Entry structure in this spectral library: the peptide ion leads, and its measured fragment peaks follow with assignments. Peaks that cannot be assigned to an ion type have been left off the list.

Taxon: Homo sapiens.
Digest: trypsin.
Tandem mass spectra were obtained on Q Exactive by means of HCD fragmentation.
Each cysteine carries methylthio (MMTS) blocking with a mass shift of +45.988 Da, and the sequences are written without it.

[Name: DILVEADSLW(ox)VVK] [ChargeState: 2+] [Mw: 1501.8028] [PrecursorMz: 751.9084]
- mz:129.102 ab:225 (y(1)-H2O)
- mz:130.086 ab:130 (y(1)-NH3)
- mz:147.112 ab:172 (y(1))
- mz:159.091 ab:27 (immonium W)
- mz:185.165 ab:238 (internal-LV-CO)
- mz:199.179 ab:21 (internal-IL-CO)
- mz:201.123 ab:697 (a(2))
- mz:213.160 ab:161 (internal-LV)
- mz:227.174 ab:33 (internal-IL)
- mz:229.118 ab:1000 (b(2))
- mz:246.181 ab:101 (y(2))
- mz:342.202 ab:667 (b(3))
- mz:345.249 ab:86 (y(3))
- mz:413.275 ab:22 (a(4))
- mz:441.269 ab:100 (b(4))
- mz:529.313 ab:638 (y(4)-H2O)
- mz:547.326 ab:40 (y(4))
- mz:570.315 ab:28 (b(5))
- mz:641.348 ab:28 (b(6))
- mz:747.436 ab:86 (y(6))
- mz:862.464 ab:76 (y(7))
- mz:933.503 ab:165 (y(8))
- mz:1044.531 ab:37 (y(9)-H2O)
- mz:1062.541 ab:345 (y(9))
- mz:1161.612 ab:192 (y(10))
- mz:1274.697 ab:70 (y(11))
END
Confidence: 0.90

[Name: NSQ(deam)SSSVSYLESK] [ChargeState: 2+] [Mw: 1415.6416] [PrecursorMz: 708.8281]
- mz:102.055 ab:429 (immonium E)
- mz:129.102 ab:223 (y(1)-H2O)
- mz:130.086 ab:53 (y(1)-NH3)
- mz:136.075 ab:155 (immonium Y)
- mz:147.113 ab:163 (y(1))
- mz:174.087 ab:601 (a(2))
- mz:184.072 ab:128 (b(2)-H2O)
- mz:185.055 ab:268 (b(2)-NH3)
- mz:187.108 ab:28 (internal-SV)
- mz:189.087 ab:136 (internal-SQ(deam)-CO)
- mz:199.070 ab:173 (internal-SQ(deam)-H2O)
- mz:202.082 ab:1000 (b(2))
- mz:216.134 ab:47 (y(2)-H2O)
- mz:217.082 ab:255 (internal-SQ(deam))
- mz:234.145 ab:565 (y(2))
- mz:251.102 ab:87 (internal-SY)
- mz:286.102 ab:148 (internal-SQ(deam)S-H2O)
- mz:304.113 ab:49 (internal-SQ(deam)S)
- mz:313.113 ab:300 (b(3)-H2O)
- mz:314.096 ab:236 (b(3)-NH3)
- mz:331.125 ab:470 (b(3))
- mz:345.178 ab:285 (y(3)-H2O)
- mz:363.187 ab:310 (y(3))
- mz:400.146 ab:91 (b(4)-H2O)
- mz:401.128 ab:92 (b(4)-NH3)
- mz:418.158 ab:98 (b(4))
- mz:458.259 ab:30 (y(4)-H2O)
- mz:476.272 ab:439 (y(4))
- mz:493.230 ab:83 (internal-SYLE)
- mz:574.211 ab:30 (b(6)-H2O)
- mz:639.333 ab:286 (y(5))
- mz:726.365 ab:872 (y(6))
- mz:825.433 ab:385 (y(7))
- mz:912.466 ab:478 (y(8))
- mz:999.496 ab:537 (y(9))
- mz:1068.510 ab:95 (y(10)-H2O)
- mz:1086.531 ab:994 (y(10))
- mz:1197.556 ab:116 (y(11)-H2O)
- mz:1215.576 ab:367 (y(11))
END
Confidence: 0.99

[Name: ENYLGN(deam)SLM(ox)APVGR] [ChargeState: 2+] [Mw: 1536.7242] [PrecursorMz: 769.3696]
- mz:136.075 ab:952 (immonium Y)
- mz:175.118 ab:141 (y(1))
- mz:197.127 ab:32 (internal-PV)
- mz:216.096 ab:33 (a(2))
- mz:226.081 ab:320 (b(2)-H2O)
- mz:232.139 ab:153 (y(2))
- mz:244.092 ab:903 (b(2))
- mz:249.159 ab:136 (internal-YL-CO)
- mz:277.153 ab:41 (internal-YL)
- mz:379.161 ab:37 (a(3))
- mz:389.142 ab:382 (b(3)-H2O)
- mz:407.153 ab:406 (b(3))
- mz:428.259 ab:330 (y(4))
- mz:499.300 ab:247 (y(5))
- mz:582.335 ab:39 (y(6)-CH4SO)
- mz:646.333 ab:197 (y(6))
- mz:695.417 ab:49 (y(7)-CH4SO)
- mz:759.414 ab:162 (y(7))
- mz:782.450 ab:196 (y(8)-CH4SO)
- mz:846.448 ab:230 (y(8))
- mz:897.472 ab:143 (y(9)-CH4SO)
- mz:954.498 ab:771 (y(10)-CH4SO)
- mz:961.475 ab:238 (y(9))
- mz:1018.495 ab:1000 (y(10))
- mz:1067.578 ab:186 (y(11)-CH4SO)
- mz:1131.576 ab:244 (y(11))
END
Confidence: 0.99